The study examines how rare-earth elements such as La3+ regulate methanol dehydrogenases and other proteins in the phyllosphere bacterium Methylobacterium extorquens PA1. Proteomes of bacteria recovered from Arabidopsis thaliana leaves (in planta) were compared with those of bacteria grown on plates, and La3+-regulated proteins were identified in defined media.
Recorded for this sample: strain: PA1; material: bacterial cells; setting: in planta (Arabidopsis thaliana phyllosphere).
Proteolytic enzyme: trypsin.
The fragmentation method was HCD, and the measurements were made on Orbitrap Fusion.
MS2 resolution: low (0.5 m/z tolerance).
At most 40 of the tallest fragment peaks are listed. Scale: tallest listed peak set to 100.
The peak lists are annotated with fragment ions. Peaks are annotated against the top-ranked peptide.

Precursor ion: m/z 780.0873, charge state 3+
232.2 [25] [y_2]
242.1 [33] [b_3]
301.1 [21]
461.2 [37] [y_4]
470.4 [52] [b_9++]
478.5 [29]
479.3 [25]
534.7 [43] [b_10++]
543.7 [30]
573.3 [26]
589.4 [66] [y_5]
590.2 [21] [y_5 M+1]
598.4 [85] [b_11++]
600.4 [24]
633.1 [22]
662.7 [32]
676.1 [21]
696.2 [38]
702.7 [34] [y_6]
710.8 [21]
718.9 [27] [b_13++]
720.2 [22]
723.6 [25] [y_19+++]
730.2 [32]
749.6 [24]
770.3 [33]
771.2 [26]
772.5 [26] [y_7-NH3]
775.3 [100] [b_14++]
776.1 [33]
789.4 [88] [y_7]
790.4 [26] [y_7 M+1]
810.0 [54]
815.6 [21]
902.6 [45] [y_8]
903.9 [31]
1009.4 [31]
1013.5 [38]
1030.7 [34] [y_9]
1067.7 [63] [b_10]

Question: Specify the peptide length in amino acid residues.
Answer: 21 residues long.

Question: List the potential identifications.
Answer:
1. IGARPISDEQQLQLSIQTQGR	secure, 99%